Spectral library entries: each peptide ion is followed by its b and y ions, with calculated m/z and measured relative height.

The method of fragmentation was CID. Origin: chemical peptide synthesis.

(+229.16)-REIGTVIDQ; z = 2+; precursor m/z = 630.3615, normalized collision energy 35
262.103: 2 = y2
343.213: 1 = b4++
375.187: 1 = y3
386.271: 2 = b1
393.737: 2 = b5++
443.271: 5 = b6++
499.813: 7 = b7++
515.314: 4 = b2
557.327: 100 = b8++
575.304: 6 = y5
745.409: 1 = y7
885.536: 2 = b6
998.620: 3 = b7
1113.646: 2 = b8

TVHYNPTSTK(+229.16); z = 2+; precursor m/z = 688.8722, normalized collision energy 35
338.182: 20 = b3
376.276: 9 = y1
381.732: 2 = y5++
438.753: 2 = y6++
477.323: 7 = y2
501.246: 17 = b4
520.285: 1 = y7++
564.355: 6 = y3
588.814: 100 = y8++
615.289: 43 = b5
638.348: 4 = y9++
665.403: 9 = y4
712.341: 1 = b6
762.456: 85 = y5
813.389: 1 = b7
876.499: 46 = y6
900.421: 2 = b8
1001.469: 3 = b9
1039.562: 25 = y7
1176.621: 2 = y8

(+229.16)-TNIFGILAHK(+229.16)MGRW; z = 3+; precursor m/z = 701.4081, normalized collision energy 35
418.220: 7 = y3
445.261: 21 = b2
453.763: 14 = y5++
522.292: 21 = y6++
549.260: 50 = y4
557.811: 21 = y7++
558.345: 57 = b3
598.853: 100 = b9++
614.353: 36 = y8++
670.895: 36 = y9++
705.413: 14 = b4
762.435: 71 = b5
772.940: 21 = y11++
777.482: 43 = b10++
829.482: 29 = y12++
843.002: 21 = b11++
871.513: 29 = b12++
875.519: 64 = b6
886.503: 57 = y13++
906.518: 29 = y5
949.564: 14 = b13++
988.603: 36 = b7
1043.577: 29 = y6
1059.640: 36 = b8
1114.614: 21 = y7
1196.699: 7 = b9
1227.698: 21 = y8

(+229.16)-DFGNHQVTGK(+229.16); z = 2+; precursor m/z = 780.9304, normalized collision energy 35
345.197: 48 = b1
376.276: 18 = y1
433.297: 40 = y2
449.769: 5 = y6++
464.727: 15 = b6++
492.266: 17 = b2
506.790: 2 = y7++
534.345: 100 = y3
535.301: 19 = y8++
549.287: 16 = b3
608.835: 45 = y9++
633.413: 83 = y4
663.330: 56 = b4
761.472: 52 = y5
800.389: 37 = b5
898.531: 42 = y6
928.447: 61 = b6
1012.574: 12 = y7
1027.516: 49 = b7
1069.595: 29 = y8
1128.564: 10 = b8
1185.585: 9 = b9
1216.664: 43 = y9

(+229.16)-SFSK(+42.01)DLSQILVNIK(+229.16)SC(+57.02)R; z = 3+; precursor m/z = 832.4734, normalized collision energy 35
317.202: 9 = b1
335.150: 2 = y2
361.208: 1 = b4++
390.223: 3 = y4++
418.721: 16 = b5++
422.182: 10 = y3
446.765: 5 = y5++
464.271: 12 = b2
475.263: 19 = b6++
503.787: 10 = y6++
518.779: 21 = b7++
551.303: 15 = b3
553.321: 12 = y7++
582.809: 4 = b8++
609.863: 12 = y8++
639.351: 19 = b9++
666.405: 14 = y9++
695.893: 4 = b10++
721.408: 26 = b4
730.434: 12 = y10++
745.427: 2 = b11++
773.951: 14 = y11++
779.440: 23 = y4
802.448: 14 = b12++
836.435: 100 = b5
858.990: 3 = b13++
888.006: 19 = y13++
892.524: 12 = y5
949.519: 31 = b6
973.059: 9 = y14++
1006.567: 56 = y6
1016.575: 27 = y15++
1036.551: 15 = b7
1037.619: 19 = b14++
1081.135: 10 = b15++
1090.109: 21 = y16++
1105.635: 46 = y7
1161.151: 31 = b16++
1164.610: 30 = b8
1218.719: 43 = y8
1277.694: 15 = b9
1331.803: 13 = y9
1390.778: 9 = b10
1459.862: 4 = y10
1489.846: 6 = b11
1546.894: 5 = y11
1603.889: 2 = b12
1659.978: 2 = y12
1716.973: 2 = b13

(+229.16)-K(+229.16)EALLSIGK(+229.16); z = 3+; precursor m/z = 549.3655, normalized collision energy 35
273.694: 1 = y3++
294.218: 6 = b1++
358.739: 39 = b2++
373.752: 1 = y5++
376.276: 37 = y1
394.258: 36 = b3++
430.294: 2 = y6++
433.297: 56 = y2
450.800: 60 = b4++
465.813: 6 = y7++
507.342: 87 = b5++
530.334: 53 = y8++
550.858: 4 = b6++
587.428: 19 = b1
607.400: 51 = b7++
633.413: 62 = y4
635.910: 23 = b8++
716.471: 8 = b2
746.497: 100 = y5
787.508: 6 = b3
859.581: 8 = y6
900.592: 5 = b4
930.619: 5 = y7
1013.676: 4 = b5
1059.661: 2 = y8
1100.708: 1 = b6

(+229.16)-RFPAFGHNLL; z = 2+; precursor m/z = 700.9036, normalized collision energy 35
359.229: 3 = y3
386.271: 9 = b1
453.263: 3 = b6++
496.288: 3 = y4
508.272: 19 = y9++
521.793: 29 = b7++
533.340: 5 = b2
553.309: 3 = y5
578.814: 100 = b8++
630.393: 2 = b3
635.356: 65 = b9++
771.415: 2 = y7
848.498: 9 = b5
868.468: 8 = y8
905.519: 11 = b6
1015.536: 5 = y9
1042.578: 6 = b7

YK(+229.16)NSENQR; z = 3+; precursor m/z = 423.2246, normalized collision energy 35
261.168: 5 = b2++
303.178: 2 = y2
317.151: 3 = y5++
318.189: 12 = b3++
361.705: 11 = b4++
374.173: 23 = y6++
417.220: 100 = y3
521.328: 23 = b2
546.263: 17 = y4
547.277: 6 = b7++
552.802: 5 = y7++
633.295: 8 = y5
635.371: 3 = b3
747.338: 3 = y6

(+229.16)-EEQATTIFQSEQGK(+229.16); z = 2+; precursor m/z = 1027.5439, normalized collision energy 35
359.213: 14 = b1
376.276: 8 = y1
433.297: 20 = y2
488.255: 30 = b2
561.356: 26 = y3
616.314: 40 = b3
687.351: 35 = b4
690.398: 14 = y4
777.430: 49 = y5
788.399: 30 = b5
889.446: 42 = b6
905.489: 24 = y6
1002.531: 40 = b7
1052.557: 100 = y7
1149.599: 28 = b8
1165.641: 35 = y8
1266.689: 36 = y9
1277.657: 25 = b9
1364.690: 7 = b10
1367.737: 35 = y10
1438.774: 23 = y11
1493.732: 14 = b11
1566.833: 14 = y12
1621.791: 9 = b12
1678.812: 7 = b13
1695.875: 11 = y13

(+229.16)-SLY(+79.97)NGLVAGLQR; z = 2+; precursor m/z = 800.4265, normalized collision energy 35
303.178: 9 = y2
317.202: 21 = b1
416.262: 8 = y3
430.286: 14 = b2
473.283: 62 = y4
544.320: 100 = y5
642.329: 1 = y11++
643.389: 54 = y6
673.316: 16 = b3
756.473: 21 = y7
787.359: 14 = b4
813.494: 40 = y8
844.380: 22 = b5
927.537: 25 = y9
957.464: 57 = b6
1056.533: 87 = b7
1127.570: 50 = b8
1170.567: 24 = y10
1184.591: 14 = b9
1283.651: 32 = y11
1297.675: 21 = b10
1425.734: 32 = b11

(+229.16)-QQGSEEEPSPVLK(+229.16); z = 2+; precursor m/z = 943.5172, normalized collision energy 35
358.229: 9 = b1
376.276: 33 = y1
486.287: 8 = b2
489.360: 27 = y2
543.309: 8 = b3
564.329: 1 = y8++
588.428: 4 = y3
628.850: 1 = y9++
630.341: 7 = b4
672.366: 5 = y10++
685.481: 34 = y4
700.877: 41 = y11++
759.383: 23 = b5
764.906: 4 = y12++
772.513: 9 = y5
869.566: 100 = y6
888.426: 38 = b6
998.608: 21 = y7
1017.469: 80 = b7
1114.521: 7 = b8
1127.651: 16 = y8
1201.553: 23 = b9
1256.694: 6 = y9
1298.606: 2 = b10
1343.726: 7 = y10
1397.675: 18 = b11
1400.747: 13 = y11
1510.759: 28 = b12
1528.806: 7 = y12

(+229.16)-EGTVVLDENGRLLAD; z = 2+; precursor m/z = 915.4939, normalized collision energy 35
359.213: 11 = b1
416.234: 7 = b2
501.746: 2 = y9++
517.282: 20 = b3
587.351: 2 = y5
607.822: 1 = y11++
616.350: 32 = b4
644.373: 6 = y6
657.357: 3 = y12++
700.373: 17 = b11++
707.880: 1 = y13++
715.419: 41 = b5
736.391: 2 = y14++
756.915: 14 = b12++
758.416: 23 = y7
813.457: 64 = b13++
828.503: 29 = b6
848.975: 100 = b14++
887.458: 81 = y8
943.530: 92 = b7
1002.485: 18 = y9
1072.572: 16 = b8
1115.569: 18 = y10
1186.615: 5 = b9
1214.638: 19 = y11
1243.637: 2 = b10
1313.706: 8 = y12
1414.754: 3 = y13
1471.775: 12 = y14

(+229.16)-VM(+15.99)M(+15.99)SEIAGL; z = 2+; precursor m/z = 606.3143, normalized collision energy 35
189.123: 6 = y2
260.160: 29 = y3
373.245: 18 = y4
476.274: 18 = b2
589.319: 12 = y6
839.384: 65 = b5
952.468: 100 = b6
1023.505: 24 = b7
1080.527: 18 = b8

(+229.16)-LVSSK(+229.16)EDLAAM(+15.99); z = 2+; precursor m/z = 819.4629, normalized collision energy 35
343.254: 5 = b1
442.323: 5 = b2
487.326: 1 = b5++
529.355: 2 = b3
551.847: 7 = b6++
609.361: 100 = b7++
665.903: 26 = b8++
701.421: 63 = b9++
736.940: 81 = b10++
973.645: 2 = b5
1022.539: 1 = y7
1102.687: 1 = b6
1109.571: 2 = y8
1196.603: 5 = y9
1217.714: 3 = b7
1295.671: 4 = y10
1330.798: 2 = b8
1401.835: 2 = b9